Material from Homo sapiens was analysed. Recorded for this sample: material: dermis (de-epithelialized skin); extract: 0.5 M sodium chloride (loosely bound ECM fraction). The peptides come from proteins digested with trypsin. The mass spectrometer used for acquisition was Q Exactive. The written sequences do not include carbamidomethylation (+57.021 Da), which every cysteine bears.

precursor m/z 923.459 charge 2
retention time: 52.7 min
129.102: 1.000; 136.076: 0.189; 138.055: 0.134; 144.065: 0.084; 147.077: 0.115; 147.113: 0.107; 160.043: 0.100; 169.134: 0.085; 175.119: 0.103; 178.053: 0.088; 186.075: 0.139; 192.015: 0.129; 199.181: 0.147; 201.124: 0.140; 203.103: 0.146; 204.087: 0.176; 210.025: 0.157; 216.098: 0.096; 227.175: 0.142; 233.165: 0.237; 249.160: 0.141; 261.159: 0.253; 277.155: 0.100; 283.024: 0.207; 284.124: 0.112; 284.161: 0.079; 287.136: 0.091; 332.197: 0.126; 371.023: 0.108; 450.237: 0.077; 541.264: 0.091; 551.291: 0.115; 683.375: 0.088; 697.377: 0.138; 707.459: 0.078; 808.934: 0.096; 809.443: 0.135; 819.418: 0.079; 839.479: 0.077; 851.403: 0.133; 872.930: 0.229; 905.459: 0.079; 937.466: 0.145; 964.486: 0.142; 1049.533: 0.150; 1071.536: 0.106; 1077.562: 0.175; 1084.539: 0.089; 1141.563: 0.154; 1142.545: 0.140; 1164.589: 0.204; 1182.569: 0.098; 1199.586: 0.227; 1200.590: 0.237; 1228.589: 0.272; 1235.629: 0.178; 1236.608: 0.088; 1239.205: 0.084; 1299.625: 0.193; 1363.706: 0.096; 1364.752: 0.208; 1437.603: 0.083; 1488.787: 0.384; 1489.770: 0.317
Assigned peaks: 147.113 y1, 450.237 y4, 551.291 y5, 937.466 y9, 1084.539 y10, 1141.563 y11, 1228.589 y12, 1299.625 y13, 261.159 b2, 332.197 b3, 129.102 y1-H2O, 1077.562 y11-CH4SO, 1164.589 y12-CH4SO, 1235.629 y13-CH4SO, 233.165 a2
Ranked matches:
1) IFASQASGFSDALTGM[Oxidation]VK (prob. 99%)
Modified residues: oxidation on M16
Monoisotopic mass: 1844.8979 Da
Taxon: Homo sapiens
Observed mass: 1844.903 Da